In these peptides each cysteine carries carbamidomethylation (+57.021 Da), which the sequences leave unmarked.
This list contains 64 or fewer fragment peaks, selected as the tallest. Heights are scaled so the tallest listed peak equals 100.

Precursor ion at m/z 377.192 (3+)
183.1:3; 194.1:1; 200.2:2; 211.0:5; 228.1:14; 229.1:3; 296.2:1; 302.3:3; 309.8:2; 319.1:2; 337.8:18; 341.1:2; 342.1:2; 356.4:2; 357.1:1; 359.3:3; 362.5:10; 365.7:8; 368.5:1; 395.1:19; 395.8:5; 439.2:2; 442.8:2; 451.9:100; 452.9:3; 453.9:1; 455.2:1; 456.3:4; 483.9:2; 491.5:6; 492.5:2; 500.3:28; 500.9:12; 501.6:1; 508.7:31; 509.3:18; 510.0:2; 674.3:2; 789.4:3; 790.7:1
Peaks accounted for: [(211.0, "b2-NH3"), (228.1, "b2"), (337.8, "y6^2 or b6^2"), (395.1, "y7^2"), (442.8, "y8-H2O^2"), (451.9, "y8^2"), (508.7, "y9^2"), (789.4, "y7")]
ID: LNLDAFHGDK
Estimated confidence: 0.99
Mods: none
Formula: C50H76N14O16
Monoisotopic mass: 1128.5564 Da
Share of listed intensity explained: 58%
Bonds covered: 3 of 9
Neutral mass: 1128.554 Da

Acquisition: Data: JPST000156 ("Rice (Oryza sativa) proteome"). Derived from Oryza sativa. Recorded for this sample: material: undifferentiated cultured cells; extract: tryptic digest; fraction: SCX flow-through. The protease used was trypsin. Fragmentation was carried out by CID, with LTQ Orbitrap as the instrument. Fragment tolerance: 0.5 m/z.